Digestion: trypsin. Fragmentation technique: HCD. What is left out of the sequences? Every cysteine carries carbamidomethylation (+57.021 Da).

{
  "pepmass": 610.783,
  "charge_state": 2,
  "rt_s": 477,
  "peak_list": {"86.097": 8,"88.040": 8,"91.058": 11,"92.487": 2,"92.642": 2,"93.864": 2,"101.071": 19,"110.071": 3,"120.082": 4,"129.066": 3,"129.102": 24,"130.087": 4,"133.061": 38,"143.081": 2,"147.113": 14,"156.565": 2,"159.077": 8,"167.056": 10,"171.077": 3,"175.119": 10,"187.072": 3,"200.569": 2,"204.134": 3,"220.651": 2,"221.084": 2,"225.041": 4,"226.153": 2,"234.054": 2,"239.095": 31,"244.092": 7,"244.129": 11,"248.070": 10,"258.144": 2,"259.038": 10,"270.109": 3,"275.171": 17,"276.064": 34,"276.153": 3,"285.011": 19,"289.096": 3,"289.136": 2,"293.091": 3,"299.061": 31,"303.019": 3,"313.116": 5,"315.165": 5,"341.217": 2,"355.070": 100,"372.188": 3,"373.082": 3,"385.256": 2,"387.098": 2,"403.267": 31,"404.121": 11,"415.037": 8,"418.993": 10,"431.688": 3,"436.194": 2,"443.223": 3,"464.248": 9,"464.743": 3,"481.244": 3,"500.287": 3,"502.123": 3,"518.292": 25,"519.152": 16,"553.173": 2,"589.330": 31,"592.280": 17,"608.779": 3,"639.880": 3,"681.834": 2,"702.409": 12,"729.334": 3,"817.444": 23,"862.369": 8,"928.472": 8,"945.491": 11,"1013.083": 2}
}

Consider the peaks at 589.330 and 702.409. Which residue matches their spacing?
The difference is 113.079, which corresponds to leucine or isoleucine (L/I), residue mass 113.084.

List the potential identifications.
DCQDIAN[+0.9840]KGAK
Certainty: very high

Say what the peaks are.
147.113 [y1], 275.171 [y3], 403.267 [y4], 518.292 [y5], 589.330 [y6], 702.409 [y7], 817.444 [y8], 945.491 [y9], 276.064 [b2], 404.121 [b3], 519.152 [b4], 129.102 [y1-H2O], 130.087 [y1-NH3], 258.144 [y3-NH3], 385.256 [y4-H2O], 928.472 [y9-NH3], 464.248 [y9-H2O(2+)], 464.743 [y9-NH3(2+)], 387.098 [b3-NH3], 502.123 [b4-NH3], 88.040 [a1], 248.070 [a2], 315.165 [internal AN[+0.9840]K], 372.188 [internal AN[+0.9840]KG], 86.097 [Imm-L/I], 101.071 [Imm-Q]

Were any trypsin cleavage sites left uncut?
After K8; 1 in total.

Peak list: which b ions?
b2, b3 and b4.

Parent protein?
Fibrinogen gamma chain (FGG, P02679), residues 178 to 188.